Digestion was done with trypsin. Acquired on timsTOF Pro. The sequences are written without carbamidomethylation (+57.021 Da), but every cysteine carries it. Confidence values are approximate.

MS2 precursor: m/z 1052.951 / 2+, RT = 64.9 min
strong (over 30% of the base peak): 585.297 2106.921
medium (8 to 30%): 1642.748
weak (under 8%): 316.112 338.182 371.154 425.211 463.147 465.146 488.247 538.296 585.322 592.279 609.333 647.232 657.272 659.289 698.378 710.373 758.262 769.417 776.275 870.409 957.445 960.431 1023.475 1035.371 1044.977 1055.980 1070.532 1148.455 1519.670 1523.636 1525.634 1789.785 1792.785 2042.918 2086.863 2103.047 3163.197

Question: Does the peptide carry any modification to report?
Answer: Yes, it has oxidation on M4.

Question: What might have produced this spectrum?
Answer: DAEM[+15.9949]PSECVLSCTALSYR
Confidence in the match: 0.99
Next best: -

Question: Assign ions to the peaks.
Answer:
316.112 → b3
338.182 → y2
425.211 → y3
463.147 → b4
538.296 → y4
585.297 → y10++
609.333 → y5
647.232 → b6
710.373 → y6
758.262 → b7-H2O
776.275 → b7
870.409 → y7
957.445 → y8
1035.371 → b9
1070.532 → y9
1148.455 → b10
1642.748 → y14
1789.785 → y15

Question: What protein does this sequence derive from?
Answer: Uncharacterized protein LOC109104172 isoform X3 (LOC109104172, A0A9R0BH85, Cyprinus carpio), residues 43 to 60.